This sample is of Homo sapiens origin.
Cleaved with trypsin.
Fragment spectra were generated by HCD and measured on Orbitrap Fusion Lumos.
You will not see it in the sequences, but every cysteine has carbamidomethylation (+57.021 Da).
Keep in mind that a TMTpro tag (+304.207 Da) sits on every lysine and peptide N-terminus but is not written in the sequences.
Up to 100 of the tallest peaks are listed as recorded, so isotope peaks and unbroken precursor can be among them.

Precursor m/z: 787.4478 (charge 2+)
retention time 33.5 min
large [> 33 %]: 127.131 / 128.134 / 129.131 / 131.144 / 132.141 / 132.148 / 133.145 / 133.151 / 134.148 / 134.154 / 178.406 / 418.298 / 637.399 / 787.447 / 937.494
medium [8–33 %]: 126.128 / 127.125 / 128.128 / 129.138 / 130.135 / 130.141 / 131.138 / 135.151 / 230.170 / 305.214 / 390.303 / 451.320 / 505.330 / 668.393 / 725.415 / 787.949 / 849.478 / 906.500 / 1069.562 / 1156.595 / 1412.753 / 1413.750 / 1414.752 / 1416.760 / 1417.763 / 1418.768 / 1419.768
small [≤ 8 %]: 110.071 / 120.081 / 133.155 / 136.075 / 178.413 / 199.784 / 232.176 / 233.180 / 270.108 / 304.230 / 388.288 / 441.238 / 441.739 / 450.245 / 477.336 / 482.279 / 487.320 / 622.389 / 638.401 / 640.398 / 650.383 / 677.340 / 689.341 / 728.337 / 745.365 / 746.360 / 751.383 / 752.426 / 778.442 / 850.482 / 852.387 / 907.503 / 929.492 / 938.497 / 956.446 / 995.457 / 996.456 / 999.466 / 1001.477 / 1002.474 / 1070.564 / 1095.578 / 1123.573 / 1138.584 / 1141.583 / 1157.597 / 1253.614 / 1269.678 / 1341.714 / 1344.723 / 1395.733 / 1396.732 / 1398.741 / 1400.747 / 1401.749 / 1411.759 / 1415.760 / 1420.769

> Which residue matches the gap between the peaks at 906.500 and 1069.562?
Delta = 163.062; match: tyrosine (Y) (residue mass 163.063).

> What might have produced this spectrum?
ISYGPDWK (confident)

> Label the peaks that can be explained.
451.320 = y1; 637.399 = y2; 752.426 = y3; 849.478 = y4; 906.500 = y5; 1069.562 = y6; 1156.595 = y7; 418.298 = b1; 505.330 = b2; 668.393 = b3; 725.415 = b4; 937.494 = b6; 1123.573 = b7; 1138.584 = y7-H2O; 487.320 = b2-H2O; 650.383 = b3-H2O; 390.303 = a1; 477.336 = a2; 640.398 = a3; 1095.578 = a7; 778.442 = parent-H2O++; 787.447 = parent++; 270.108 = int GPD; 136.075 = immonium Y; 305.214 = tag ion; 126.128 = reporter ion; 127.125 = reporter ion; 127.131 = reporter ion; 128.128 = reporter ion; 128.134 = reporter ion; 129.131 = reporter ion; 129.138 = reporter ion; 130.135 = reporter ion; 130.141 = reporter ion; 131.138 = reporter ion; 131.144 = reporter ion; 132.141 = reporter ion; 132.148 = reporter ion; 133.145 = reporter ion; 133.151 = reporter ion; 133.155 = reporter ion; 134.148 = reporter ion; 134.154 = reporter ion; 135.151 = reporter ion; 638.401 = y2 isotope; 787.949 = parent++ isotope; 850.482 = y4 isotope; 907.503 = y5 isotope; 938.497 = b6 isotope; 1070.564 = y6 isotope; 1157.597 = y7 isotope

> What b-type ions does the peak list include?
b1, b2, b3, b4, b6 and b7.

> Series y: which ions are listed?
y1, y2, y3, y4, y5, y6 and y7.

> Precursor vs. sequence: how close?
The calculated value is m/z 787.4471, and the resulting error is +0.8 ppm.